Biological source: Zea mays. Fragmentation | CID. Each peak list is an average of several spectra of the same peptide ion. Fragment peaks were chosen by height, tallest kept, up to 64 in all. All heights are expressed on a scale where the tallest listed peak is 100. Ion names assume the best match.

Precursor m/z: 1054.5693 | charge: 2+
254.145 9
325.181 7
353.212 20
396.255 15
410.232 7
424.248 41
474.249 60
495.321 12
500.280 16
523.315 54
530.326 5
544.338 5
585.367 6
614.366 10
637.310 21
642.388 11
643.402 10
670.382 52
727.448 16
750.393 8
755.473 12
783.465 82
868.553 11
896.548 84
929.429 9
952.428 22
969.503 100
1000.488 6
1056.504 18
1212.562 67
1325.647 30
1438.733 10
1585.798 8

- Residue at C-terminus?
  Lysine [K].

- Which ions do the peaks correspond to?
  - y4, 474.249
- y5, 637.310
- y6, 750.393
- y8, 1000.488
- y10, 1212.562
- y11, 1325.647
- y12, 1438.733
- y13, 1585.798
- y17^2, 969.503
- b4, 325.181
- b5, 424.248
- b6, 523.315
- b7, 670.382
- b8, 783.465
- b9, 896.548
- a5, 396.255
- a6, 495.321
- a7, 642.388
- a8, 755.473
- a9, 868.553
- int(PGV), 254.145
- int(PGVV), 353.212
- int(PGVVF), 500.280

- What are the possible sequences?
  GLPGVVFILPDSYLYPETK (high, 99%)

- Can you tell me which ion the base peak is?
  Identity of m/z 969.503: y17^2 - the last 17 residues (PGVVFILPDSYLYPETK), charge 2+.